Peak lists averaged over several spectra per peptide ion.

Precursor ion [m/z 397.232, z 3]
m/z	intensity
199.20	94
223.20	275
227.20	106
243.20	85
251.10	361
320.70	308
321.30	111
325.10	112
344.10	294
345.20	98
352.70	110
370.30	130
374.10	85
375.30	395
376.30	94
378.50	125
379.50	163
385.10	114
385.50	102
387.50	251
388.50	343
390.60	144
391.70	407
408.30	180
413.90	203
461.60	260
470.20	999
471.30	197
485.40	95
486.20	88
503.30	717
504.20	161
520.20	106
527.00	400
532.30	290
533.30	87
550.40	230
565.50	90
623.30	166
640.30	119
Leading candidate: HIISVHQVTR
Conf.: 0.99
Competing matches: none in contention
Modified residues: none
Theoretical neutral mass: 1188.6727 Da
Backbone bonds with an ion: 7 of 9
Organism: Schizosaccharomyces pombe
Ion assignments: {"y3 +VTR": 375.30, "y4 +Q": 503.30, "y5 +H": 640.30, "y5++": 320.70, "y6++ +V": 370.30, "y7++ +S": 413.90, "y8++ +I": 470.20, "y9++ +I": 527.00, "b2 +HI": 251.10, "b5 +ISV": 550.40, "b7++ +HQ": 408.30, "a2": 223.20, "y3 13C": 376.30, "y4 13C": 504.20}

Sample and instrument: Species: Schizosaccharomyces pombe. MS2 fragmentation method: CID. Expect fragment mass errors of up to 0.5 m/z.